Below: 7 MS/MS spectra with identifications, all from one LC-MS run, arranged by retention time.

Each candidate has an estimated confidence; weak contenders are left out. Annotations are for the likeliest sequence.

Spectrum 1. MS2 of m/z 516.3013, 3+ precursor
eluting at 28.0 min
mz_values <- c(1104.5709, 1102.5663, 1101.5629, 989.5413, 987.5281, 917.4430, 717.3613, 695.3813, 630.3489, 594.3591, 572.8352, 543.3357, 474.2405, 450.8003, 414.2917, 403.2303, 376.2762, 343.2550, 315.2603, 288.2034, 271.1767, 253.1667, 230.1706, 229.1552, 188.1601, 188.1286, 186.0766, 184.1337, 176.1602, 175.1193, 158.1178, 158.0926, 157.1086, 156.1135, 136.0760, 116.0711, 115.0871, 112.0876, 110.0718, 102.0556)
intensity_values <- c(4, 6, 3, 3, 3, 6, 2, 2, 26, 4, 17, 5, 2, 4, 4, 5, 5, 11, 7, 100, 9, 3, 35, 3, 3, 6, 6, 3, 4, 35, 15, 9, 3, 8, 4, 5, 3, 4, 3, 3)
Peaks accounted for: 288.2034 (y2) | 175.1193 (y1) | 230.1706 (whole tag) | 630.3489 (b7(2+)) | 572.8352 (b6(2+)) | 343.2550 (b1) | 271.1767 (y2-NH3) | 158.0926 (y1-NH3) | 315.2603 (a1) | 543.3357 (b3) | 403.2303 (y3) | 414.2917 (b2) | 450.8003 (b4(2+)) | 112.0876 (Imm-R-NH3) | 102.0556 (Imm-E) | 987.5281 (y6-NH3) | 157.1086 (y1-H2O) | 717.3613 (internal K[TMT6plex]EDD)
Best hit: [TMT6plex]-IAEK[TMT6plex]EDDLR
Chance of being right: 99%
Could also be: -
Bonds covered: 7 of 8
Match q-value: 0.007

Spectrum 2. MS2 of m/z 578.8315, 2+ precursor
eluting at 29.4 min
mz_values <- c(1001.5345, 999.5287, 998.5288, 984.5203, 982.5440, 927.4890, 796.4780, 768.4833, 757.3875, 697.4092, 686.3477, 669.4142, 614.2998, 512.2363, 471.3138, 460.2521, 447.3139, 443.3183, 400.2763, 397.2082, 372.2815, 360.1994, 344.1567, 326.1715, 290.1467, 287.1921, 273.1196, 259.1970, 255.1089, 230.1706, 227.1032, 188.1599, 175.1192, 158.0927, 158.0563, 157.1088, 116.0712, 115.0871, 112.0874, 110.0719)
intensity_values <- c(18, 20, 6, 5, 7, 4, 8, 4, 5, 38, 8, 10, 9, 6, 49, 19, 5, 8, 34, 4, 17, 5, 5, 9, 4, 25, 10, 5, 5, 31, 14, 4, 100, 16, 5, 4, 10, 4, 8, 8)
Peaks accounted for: 175.1192 (y1) | 471.3138 (b3) | 697.4092 (b5) | 400.2763 (b2) | 230.1706 (whole tag) | 287.1921 (b1) | 460.2521 (y4) | 372.2815 (a2) | 158.0927 (y1-NH3) | 227.1032 (internal PE) | 669.4142 (a5) | 273.1196 (y2-NH3) | 326.1715 (internal PEV) | 686.3477 (y6) | 796.4780 (b6) | 443.3183 (a3) | 112.0874 (Imm-R-NH3) | 982.5440 (b8) | 512.2363 (internal PEVAD) | 259.1970 (a1) | 757.3875 (y7) | 344.1567 (y3-NH3) | 397.2082 (internal APEV) | 768.4833 (a6) | 290.1467 (y2) | 157.1088 (y1-H2O)
Best hit: [TMT6plex]-GLAPEVADR
Chance of being right: 99%
Could also be: -
Bonds covered: 7 of 8
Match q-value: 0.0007

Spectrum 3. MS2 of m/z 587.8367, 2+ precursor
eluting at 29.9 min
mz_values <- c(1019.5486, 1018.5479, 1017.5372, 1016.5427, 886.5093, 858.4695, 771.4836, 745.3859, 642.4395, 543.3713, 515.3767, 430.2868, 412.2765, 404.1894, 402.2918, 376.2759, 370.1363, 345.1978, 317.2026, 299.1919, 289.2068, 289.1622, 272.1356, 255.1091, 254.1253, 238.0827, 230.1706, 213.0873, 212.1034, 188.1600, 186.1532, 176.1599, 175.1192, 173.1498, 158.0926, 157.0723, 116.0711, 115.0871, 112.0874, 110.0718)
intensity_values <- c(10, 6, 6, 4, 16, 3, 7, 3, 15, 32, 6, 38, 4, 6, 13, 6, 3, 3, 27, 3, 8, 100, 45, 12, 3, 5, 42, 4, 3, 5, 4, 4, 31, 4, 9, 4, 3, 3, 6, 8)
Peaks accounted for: 289.1622 (y2) | 272.1356 (y2-NH3) | 230.1706 (whole tag) | 430.2868 (b2) | 543.3713 (b3) | 175.1192 (y1) | 317.2026 (b1) | 886.5093 (b6) | 642.4395 (b4) | 402.2918 (a2) | 158.0926 (y1-NH3) | 289.2068 (a1) | 771.4836 (b5) | 112.0874 (Imm-R-NH3) | 515.3767 (a3) | 404.1894 (y3) | 412.2765 (b2-H2O) | 745.3859 (y6) | 858.4695 (y7)
Best hit: [TMT6plex]-SIIVEDNR
Chance of being right: 99%
Could also be: -
Bonds covered: 7 of 7
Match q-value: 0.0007

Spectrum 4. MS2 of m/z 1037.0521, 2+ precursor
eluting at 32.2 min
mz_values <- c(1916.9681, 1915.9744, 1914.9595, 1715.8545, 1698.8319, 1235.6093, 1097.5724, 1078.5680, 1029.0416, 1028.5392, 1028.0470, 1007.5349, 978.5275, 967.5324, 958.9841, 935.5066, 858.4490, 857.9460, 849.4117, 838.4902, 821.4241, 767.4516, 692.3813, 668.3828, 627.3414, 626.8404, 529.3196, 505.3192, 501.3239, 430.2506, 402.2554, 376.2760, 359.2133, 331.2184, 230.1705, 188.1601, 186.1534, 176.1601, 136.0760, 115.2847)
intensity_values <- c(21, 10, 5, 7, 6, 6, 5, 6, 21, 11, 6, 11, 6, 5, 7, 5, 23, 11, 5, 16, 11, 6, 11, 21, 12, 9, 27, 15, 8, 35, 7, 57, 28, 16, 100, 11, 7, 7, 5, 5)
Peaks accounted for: 230.1705 (whole tag) | 376.2760 (y1) | 430.2506 (b2) | 359.2133 (b1) | 529.3196 (b3) | 858.4490 (y12(2+) M+1) | 1029.0416 (precursor-NH3(2+) M+1) | 668.3828 (y3) | 331.2184 (a1) | 838.4902 (y5) | 505.3192 (y2) | 627.3414 (y8(2+) M+1) | 857.9460 (y12(2+)) | 821.4241 (b5) | 692.3813 (b4) | 1028.5392 (precursor-NH3(2+)) | 626.8404 (y8(2+)) | 501.3239 (a3) | 402.2554 (a2) | 1235.6093 (b8) | 767.4516 (y4) | 1078.5680 (y7-H2O) | 1028.0470 (precursor-H2O(2+)) | 967.5324 (y6) | 136.0760 (Imm-Y) | 849.4117 (b12(2+))
Best hit: [TMT6plex]-EAVYEREEAVYEK[TMT6plex]
Chance of being right: 99%
Could also be: -
Bonds covered: 11 of 12
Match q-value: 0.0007

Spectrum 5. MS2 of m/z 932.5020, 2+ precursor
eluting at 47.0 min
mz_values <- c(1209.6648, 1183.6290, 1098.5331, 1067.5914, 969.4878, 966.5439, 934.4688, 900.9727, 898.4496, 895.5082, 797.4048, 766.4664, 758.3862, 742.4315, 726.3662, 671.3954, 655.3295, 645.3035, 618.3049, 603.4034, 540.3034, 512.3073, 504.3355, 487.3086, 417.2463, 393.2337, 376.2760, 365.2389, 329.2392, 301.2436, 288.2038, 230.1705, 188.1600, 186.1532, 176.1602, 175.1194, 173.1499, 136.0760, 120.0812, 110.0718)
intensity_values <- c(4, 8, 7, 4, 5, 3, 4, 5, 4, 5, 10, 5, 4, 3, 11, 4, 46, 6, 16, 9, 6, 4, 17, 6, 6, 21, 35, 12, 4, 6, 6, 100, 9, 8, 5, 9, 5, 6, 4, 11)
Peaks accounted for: 230.1705 (whole tag) | 655.3295 (b3) | 376.2760 (y1) | 393.2337 (b1) | 504.3355 (y2) | 365.2389 (a1) | 726.3662 (b4) | 797.4048 (b5) | 603.4034 (y3) | 1098.5331 (b8) | 136.0760 (Imm-Y) | 540.3034 (b2) | 487.3086 (y2-NH3) | 766.4664 (y4) | 895.5082 (y5) | 969.4878 (b7) | 898.4496 (b6) | 1067.5914 (y7) | 1209.6648 (y9) | 512.3073 (a2) | 120.0812 (Imm-F) | 966.5439 (y6)
Best hit: [TMT6plex]-YFDAATAEYVQK[TMT6plex]
Chance of being right: 99%
Could also be: -
Bonds covered: 11 of 11
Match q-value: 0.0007

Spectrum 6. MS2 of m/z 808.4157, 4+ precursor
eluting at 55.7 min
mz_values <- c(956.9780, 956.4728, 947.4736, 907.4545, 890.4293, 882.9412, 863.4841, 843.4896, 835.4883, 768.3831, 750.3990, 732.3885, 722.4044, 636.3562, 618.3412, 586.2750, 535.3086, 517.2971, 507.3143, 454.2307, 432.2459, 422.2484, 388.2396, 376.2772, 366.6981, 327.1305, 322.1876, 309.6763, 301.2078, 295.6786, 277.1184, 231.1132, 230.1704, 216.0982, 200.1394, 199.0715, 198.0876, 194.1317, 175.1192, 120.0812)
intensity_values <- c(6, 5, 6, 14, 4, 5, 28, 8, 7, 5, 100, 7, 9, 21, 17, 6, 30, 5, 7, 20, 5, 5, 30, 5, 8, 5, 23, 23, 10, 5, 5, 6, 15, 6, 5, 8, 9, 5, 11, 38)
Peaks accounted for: 750.3990 (b5) | 120.0812 (Imm-F) | 535.3086 (b3) | 388.2396 (b2) | 863.4841 (b6) | 322.1876 (y2) | 636.3562 (b4) | 454.2307 (y6(2+)) | 618.3412 (b4-H2O) | 230.1704 (whole tag) | 907.4545 (y6) | 175.1192 (y1) | 301.2078 (b1) | 722.4044 (a5) | 198.0876 (internal TN-H2O) | 732.3885 (b5-H2O) | 507.3143 (a3) | 835.4883 (a6) | 216.0982 (internal TN) | 586.2750 (internal HRYE) | 277.1184 (internal FE) | 768.3831 (y12(2+)) | 517.2971 (b3-H2O) | 890.4293 (y6-NH3)
Best hit: [TMT6plex]-ASFTNIIDTQFEVTGLLEDHRYEFR
Chance of being right: 90%
Could also be: -
Bonds covered: 10 of 24
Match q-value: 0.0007

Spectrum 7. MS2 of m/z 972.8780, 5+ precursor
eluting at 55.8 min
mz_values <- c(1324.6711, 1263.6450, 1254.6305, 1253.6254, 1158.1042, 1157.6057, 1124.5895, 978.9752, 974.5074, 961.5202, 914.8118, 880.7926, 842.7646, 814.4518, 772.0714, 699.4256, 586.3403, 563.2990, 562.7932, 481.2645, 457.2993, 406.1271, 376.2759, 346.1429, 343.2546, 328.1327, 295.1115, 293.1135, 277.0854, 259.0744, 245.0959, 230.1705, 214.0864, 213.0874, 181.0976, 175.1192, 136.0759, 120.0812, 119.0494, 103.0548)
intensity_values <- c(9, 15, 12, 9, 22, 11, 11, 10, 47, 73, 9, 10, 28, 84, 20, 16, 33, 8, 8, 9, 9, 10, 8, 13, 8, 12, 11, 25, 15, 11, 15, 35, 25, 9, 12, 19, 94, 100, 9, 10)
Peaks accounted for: 120.0812 (Imm-F) | 136.0759 (Imm-Y) | 814.4518 (b5) | 961.5202 (b6) | 230.1705 (whole tag) | 586.3403 (b3) | 842.7646 (y19(3+)) | 293.1135 (internal YE) | 1158.1042 (y17(2+) M+1) | 772.0714 (y17(3+)) | 175.1192 (y1) | 699.4256 (b4) | 277.0854 (internal M[Oxidation]E) | 1263.6450 (y19(2+)) | 245.0959 (internal PM[Oxidation]) | 346.1429 (internal PM[Oxidation]T) | 328.1327 (internal PM[Oxidation]T-H2O) | 1254.6305 (y19-H2O(2+)) | 259.0744 (internal M[Oxidation]E-H2O) | 1157.6057 (y17(2+)) | 1124.5895 (b7) | 295.1115 (internal FM[Oxidation]) | 978.9752 (y16(2+)) | 406.1271 (internal M[Oxidation]EE) | 1324.6711 (b9) | 1253.6254 (b8) | 213.0874 (internal PD) | 457.2993 (b2) | 343.2546 (b1)
Best hit: [TMT6plex]-LNEIDFYEAFM[Oxidation]EEPM[Oxidation]TIPDK[TMT6plex]PNSEEEIVSFVEEHRR
Chance of being right: 90%
Could also be: -
Bonds covered: 13 of 35
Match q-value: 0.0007

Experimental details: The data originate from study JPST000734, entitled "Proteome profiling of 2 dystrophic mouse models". Origin (species): Mus musculus. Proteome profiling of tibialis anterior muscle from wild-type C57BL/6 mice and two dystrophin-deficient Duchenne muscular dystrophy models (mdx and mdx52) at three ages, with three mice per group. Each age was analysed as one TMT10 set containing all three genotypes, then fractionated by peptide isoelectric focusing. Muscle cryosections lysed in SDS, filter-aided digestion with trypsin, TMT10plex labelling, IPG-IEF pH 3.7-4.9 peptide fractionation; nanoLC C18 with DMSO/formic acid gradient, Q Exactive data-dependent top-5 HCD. Conditions of this sample: strain: C57BL/6 background; material: tibialis anterior muscle; health: mixed: healthy and Duchenne muscular dystrophy models; time: 80 weeks of age; multiplexed genotypes: wild type, mdx, mdx52 (3 mice each); fraction: IEF fraction 39. Proteins were subjected to digestion with trypsin. Recorded with HCD fragmentation (instrument: Q Exactive).